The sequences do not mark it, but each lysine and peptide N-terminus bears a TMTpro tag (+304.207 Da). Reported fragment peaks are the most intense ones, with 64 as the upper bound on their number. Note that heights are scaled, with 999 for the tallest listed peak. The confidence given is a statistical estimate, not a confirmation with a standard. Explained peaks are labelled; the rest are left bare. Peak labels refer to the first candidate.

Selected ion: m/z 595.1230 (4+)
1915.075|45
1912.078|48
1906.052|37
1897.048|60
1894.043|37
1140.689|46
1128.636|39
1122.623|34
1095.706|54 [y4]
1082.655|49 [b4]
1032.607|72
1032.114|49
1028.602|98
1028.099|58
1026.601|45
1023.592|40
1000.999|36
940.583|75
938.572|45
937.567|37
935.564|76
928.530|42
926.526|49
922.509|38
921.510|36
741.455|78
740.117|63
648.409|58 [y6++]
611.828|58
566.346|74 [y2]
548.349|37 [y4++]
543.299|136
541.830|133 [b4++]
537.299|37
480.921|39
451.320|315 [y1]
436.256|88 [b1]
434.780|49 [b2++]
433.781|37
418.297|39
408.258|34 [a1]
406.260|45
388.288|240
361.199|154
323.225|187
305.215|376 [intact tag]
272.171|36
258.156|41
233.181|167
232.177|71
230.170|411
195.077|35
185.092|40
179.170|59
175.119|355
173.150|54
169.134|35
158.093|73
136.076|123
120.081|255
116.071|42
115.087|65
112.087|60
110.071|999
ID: MKVDLSPKDK - 0.90
Precursor mass error: +3.0 ppm
Bond coverage: 6 of 9
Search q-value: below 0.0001
Source protein: Protein disulfide-isomerase A5 (PDIA5, Q14554)
Location: 97-106
Species: Homo sapiens
Measured neutral mass: 2376.463 Da

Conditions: The material is from Homo sapiens. Recorded for this sample: strain: LNCaP; material: nuclear lysate. The enzyme used for digestion was trypsin. Instrument used: Orbitrap Exploris 480. Fragmentation used: HCD.